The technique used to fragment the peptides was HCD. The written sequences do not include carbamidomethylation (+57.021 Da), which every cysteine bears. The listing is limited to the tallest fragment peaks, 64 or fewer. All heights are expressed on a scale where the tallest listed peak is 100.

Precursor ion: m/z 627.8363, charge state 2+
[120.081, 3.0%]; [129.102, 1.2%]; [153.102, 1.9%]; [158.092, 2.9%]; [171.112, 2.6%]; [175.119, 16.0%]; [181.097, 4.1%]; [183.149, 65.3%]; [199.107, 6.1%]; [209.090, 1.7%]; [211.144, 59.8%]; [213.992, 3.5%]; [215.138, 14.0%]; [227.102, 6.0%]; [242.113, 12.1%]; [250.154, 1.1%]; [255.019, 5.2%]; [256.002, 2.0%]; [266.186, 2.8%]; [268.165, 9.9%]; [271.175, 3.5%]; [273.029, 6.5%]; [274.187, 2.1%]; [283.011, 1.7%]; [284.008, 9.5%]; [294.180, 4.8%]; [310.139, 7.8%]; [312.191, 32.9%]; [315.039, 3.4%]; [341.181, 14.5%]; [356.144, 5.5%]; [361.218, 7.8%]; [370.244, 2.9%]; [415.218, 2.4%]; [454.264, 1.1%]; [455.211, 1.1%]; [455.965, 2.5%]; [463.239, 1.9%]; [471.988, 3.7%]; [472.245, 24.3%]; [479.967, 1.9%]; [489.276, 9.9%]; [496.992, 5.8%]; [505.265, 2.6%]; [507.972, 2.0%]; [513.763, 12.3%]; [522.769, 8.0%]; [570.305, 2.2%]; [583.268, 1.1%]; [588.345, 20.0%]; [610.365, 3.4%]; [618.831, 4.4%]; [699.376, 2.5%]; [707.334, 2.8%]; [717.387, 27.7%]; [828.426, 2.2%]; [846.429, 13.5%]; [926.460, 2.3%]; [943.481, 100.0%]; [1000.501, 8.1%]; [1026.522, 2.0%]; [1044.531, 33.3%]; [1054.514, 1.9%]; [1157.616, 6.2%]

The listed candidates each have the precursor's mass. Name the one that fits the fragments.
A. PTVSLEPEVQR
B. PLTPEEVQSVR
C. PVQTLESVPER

(B)
Series b and y, matched ions: 3 for A, 14 for B and 3 for C.

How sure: 0.99
Identified fragments:
* 943.481 = y8
* 183.149 = a2
* 211.144 = b2
* 1044.531 = y9
* 312.191 = b3
* 717.387 = y6
* 472.245 = y8²⁺
* 588.345 = y5
* 175.119 = y1
* 215.138 = LT internal
* 846.429 = y7
* 513.763 = y9-H2O²⁺
* 489.276 = y4
* 522.769 = y9²⁺
* 361.218 = y3
* 1157.616 = y10
* 199.107 = TP internal
* 227.102 = PE internal
* 356.144 = PEE internal
* 294.180 = b3-H2O
* 618.831 = parent-H2O²⁺
* 181.097 = TP-H2O internal
* 158.092 = y1-NH3
* 171.112 = TP-CO internal
* 699.376 = y6-H2O
* 926.460 = y8-NH3
* 570.305 = y10-H2O²⁺
* 828.426 = y7-H2O
* 274.187 = y2
* 1026.522 = y9-H2O
* 463.239 = y8-H2O²⁺
* 209.090 = PE-H2O internal
* 455.211 = PEEV internal
* 583.268 = PEEVQ internal